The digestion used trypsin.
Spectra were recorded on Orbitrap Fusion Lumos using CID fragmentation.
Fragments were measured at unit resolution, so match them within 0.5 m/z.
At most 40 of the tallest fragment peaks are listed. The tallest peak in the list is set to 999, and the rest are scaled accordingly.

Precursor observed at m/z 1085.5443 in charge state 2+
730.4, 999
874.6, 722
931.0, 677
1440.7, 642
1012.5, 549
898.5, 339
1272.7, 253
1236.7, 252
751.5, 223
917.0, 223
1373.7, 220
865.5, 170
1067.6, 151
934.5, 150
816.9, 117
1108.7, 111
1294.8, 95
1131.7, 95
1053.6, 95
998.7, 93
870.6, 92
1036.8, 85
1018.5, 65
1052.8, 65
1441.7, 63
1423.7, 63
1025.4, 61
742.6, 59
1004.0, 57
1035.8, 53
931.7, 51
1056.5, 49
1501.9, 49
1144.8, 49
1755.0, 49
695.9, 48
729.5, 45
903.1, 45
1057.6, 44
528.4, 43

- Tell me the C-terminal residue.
  Glutamine (Q)

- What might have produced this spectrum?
  (tmt)-LGQSDPAPLQHQMDIYQ (0.99)

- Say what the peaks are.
  b3 528.4 | b5 730.4 | b12^2 751.5 | b13^2 816.9 | b14-H2O^2 865.5 | a7 870.6 | b14^2 874.6 | b7 898.5 | b15^2 931.0 | y7 934.5 | b16^2 1012.5 | b9 1108.7 | b10 1236.7 | y10 1272.7 | b11 1373.7 | y12-NH3 1423.7 | y12 1440.7 | y12 13C 1441.7 | b12 1501.9

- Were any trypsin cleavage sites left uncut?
  No missed cleavages.

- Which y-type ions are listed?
  y7, y10 and y12.

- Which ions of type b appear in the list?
  b3, b5, b7, b9, b10, b11, b12, b13, b14, b15 and b16.

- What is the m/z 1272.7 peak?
  The peak at m/z 1272.7 comes from y10, that is, the last 10 residues (PLQHQMDIYQ), charge 1+.